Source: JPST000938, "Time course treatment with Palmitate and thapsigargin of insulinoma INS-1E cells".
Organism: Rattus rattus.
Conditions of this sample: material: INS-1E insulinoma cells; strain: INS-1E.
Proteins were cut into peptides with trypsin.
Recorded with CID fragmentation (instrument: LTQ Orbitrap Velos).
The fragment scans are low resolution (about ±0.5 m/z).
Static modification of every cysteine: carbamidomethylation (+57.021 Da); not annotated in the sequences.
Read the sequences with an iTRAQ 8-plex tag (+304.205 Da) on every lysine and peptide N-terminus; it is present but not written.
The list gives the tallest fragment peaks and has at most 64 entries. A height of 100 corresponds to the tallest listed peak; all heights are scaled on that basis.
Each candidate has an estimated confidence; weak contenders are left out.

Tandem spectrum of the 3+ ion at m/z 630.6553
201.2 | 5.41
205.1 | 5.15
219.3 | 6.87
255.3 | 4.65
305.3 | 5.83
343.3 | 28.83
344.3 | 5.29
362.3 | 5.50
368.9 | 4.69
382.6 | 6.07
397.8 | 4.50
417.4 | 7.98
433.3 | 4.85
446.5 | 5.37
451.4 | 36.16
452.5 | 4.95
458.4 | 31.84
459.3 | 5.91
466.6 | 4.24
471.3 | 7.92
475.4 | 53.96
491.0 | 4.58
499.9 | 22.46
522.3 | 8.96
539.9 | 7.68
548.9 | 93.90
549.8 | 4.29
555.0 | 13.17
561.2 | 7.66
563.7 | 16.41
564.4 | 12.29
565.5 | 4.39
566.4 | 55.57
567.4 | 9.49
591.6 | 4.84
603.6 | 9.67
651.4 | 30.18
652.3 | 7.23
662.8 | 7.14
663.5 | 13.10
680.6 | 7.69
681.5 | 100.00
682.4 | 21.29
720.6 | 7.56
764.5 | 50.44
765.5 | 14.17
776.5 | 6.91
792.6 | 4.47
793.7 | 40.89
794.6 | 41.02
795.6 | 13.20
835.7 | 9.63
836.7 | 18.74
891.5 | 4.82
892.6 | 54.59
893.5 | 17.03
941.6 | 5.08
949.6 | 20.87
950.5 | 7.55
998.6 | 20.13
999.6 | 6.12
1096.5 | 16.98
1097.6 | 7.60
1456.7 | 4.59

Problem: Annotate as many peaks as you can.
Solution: b1 = 362.3, y4++ = 397.8, y1-H2O = 433.3, y1 = 451.4, y1 isotope = 452.5, y5++ = 471.3, b6++ = 475.4, y6-H2O++ = 491.0, y6++ = 499.9, b2 = 522.3, b7-H2O++ = 539.9, b7++ = 548.9, y7-H2O++ = 555.0, y7++ = 563.7, y2 = 566.4, y2 isotope = 567.4, b3 = 651.4, b3 isotope = 652.3, b9++ = 662.8, y3 = 681.5, y3 isotope = 682.4, b10++ = 720.6, b4 = 764.5, b4 isotope = 765.5, y4-H2O = 776.5, y4 = 794.6, y4 isotope = 795.6, b5 = 892.6, b5 isotope = 893.5, y5 = 941.6, b6 = 949.6, b6 isotope = 950.5, y6 = 998.6, y6 isotope = 999.6, b7 = 1096.5, b7 isotope = 1097.6

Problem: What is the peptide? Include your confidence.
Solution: GCEIQGM[Oxidation]LDDK
Assignment confidence: high
Other candidates: none

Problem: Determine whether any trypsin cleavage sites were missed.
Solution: None were missed.